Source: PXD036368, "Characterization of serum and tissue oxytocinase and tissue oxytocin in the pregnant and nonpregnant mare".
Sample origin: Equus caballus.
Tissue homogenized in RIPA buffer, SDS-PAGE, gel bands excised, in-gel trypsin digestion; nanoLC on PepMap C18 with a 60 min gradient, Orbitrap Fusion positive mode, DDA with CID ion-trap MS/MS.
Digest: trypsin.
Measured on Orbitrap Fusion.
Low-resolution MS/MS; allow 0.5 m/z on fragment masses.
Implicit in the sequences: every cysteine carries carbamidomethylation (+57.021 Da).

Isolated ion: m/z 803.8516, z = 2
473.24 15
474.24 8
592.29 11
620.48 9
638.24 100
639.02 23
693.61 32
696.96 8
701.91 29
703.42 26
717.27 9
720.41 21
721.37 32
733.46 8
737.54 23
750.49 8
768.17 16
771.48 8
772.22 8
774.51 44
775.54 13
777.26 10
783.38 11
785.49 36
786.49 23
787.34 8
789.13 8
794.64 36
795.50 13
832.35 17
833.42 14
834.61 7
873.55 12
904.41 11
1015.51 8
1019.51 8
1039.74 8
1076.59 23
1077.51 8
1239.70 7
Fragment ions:
y4	592.29
y5 +Q	720.41
y7 +AL	904.41
y8 +D	1019.51
y9 +G	1076.59
y10 +Y	1239.70
y10²⁺	620.48
y11²⁺ +Y	701.91
b6	703.42
b7 +A	774.51
b9 +LQ	1015.51
y12-H2O²⁺	721.37
p-H2O²⁺	794.64
b7+i	775.54
y9+i	1077.51
Matches:
- FGYYGDALQQECR - 99%
Modifications: only the fixed ones
Monoisotopic mass: 1605.6882 Da
Mass error: +0.3 ppm
Matched intensity: 40%
Backbone bonds with an ion: 8 of 12
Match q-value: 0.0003
Precursor neutral mass: 1605.689 Da
Residues the ladder does not order: F1-G2, Q10-R13